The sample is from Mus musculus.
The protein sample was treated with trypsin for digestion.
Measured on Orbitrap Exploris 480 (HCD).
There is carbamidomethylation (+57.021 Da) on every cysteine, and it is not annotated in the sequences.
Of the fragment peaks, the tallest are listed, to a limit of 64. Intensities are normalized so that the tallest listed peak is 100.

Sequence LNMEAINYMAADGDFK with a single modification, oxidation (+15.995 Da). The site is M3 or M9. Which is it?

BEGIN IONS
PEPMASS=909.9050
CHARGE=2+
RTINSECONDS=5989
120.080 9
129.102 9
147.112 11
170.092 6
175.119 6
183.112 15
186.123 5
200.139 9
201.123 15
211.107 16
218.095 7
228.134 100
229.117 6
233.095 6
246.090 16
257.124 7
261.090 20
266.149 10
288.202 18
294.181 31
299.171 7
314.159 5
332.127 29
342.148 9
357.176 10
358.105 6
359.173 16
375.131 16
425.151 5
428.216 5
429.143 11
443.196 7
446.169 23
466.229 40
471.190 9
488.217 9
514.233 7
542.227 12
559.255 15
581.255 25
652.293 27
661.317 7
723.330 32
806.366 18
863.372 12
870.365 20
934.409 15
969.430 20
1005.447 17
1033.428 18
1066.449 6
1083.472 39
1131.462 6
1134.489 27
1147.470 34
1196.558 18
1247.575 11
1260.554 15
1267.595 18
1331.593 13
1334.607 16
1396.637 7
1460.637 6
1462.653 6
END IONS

With the modification on M9 there is a fit to y8 at 870.365, y9 at 1033.428 and y10 at 1147.470; with it on M3 there is not. The residue carrying it is M9: LNMEAINYM(+15.99)AADGDFK.

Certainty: very high
Peak labels: 147.11 y1, 294.18 y2, 466.23 y4, 581.26 y5, 652.29 y6, 723.33 y7, 870.37 y8, 1033.43 y9, 1147.47 y10, 1260.55 y11, 1331.59 y12, 1460.64 y13, 228.13 b2, 359.17 b3, 488.22 b4, 559.26 b5, 129.10 y1-H2O, 806.37 y8-CH4SO, 969.43 y9-CH4SO, 1083.47 y10-CH4SO, 1196.56 y11-CH4SO, 1267.60 y12-CH4SO, 1396.64 y13-CH4SO, 211.11 b2-NH3, 342.15 b3-NH3, 471.19 b4-NH3, 542.23 b5-NH3, 200.14 a2, 218.10 NM-CO internal, 233.10 ME-CO internal, 246.09 NM internal, 261.09 ME internal, 299.17 AIN internal, 332.13 MEA internal, 375.13 NME internal, 425.15 NYM(+15.99) internal, 428.22 EAIN internal, 446.17 NMEA internal, 120.08 F immonium